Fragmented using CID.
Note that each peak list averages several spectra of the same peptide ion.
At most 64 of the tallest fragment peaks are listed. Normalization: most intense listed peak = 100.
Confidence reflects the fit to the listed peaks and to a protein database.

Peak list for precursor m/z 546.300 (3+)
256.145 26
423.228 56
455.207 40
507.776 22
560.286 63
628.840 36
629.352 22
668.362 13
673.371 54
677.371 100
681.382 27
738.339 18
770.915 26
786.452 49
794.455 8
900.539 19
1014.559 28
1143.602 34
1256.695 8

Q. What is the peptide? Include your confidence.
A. PWPLEDLLLHTFR, 99%

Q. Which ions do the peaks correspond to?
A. 256.145 = a2, 423.228 = y3, 455.207 = internal PLED, 507.776 = y8^2+, 560.286 = y4, 628.840 = y10^2+, 629.352 = y10^2+ isotope, 668.362 = y11-H2O^2+, 673.371 = y5, 677.371 = y11^2+, 681.382 = internal PLEDLL, 738.339 = b6, 786.452 = y6, 1014.559 = y8, 1143.602 = y9, 1256.695 = y10

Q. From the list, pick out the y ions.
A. y3, y4, y5, y6, y8, y9, y10 and y11.

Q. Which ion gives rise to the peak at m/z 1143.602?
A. m/z 1143.602 is identified as y9, representing the last 9 residues (EDLLLHTFR), charge 1+.

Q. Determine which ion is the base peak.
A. The ion observed at m/z 677.371 is y11^2+. It represents the last 11 residues (PLEDLLLHTFR), charge 2+.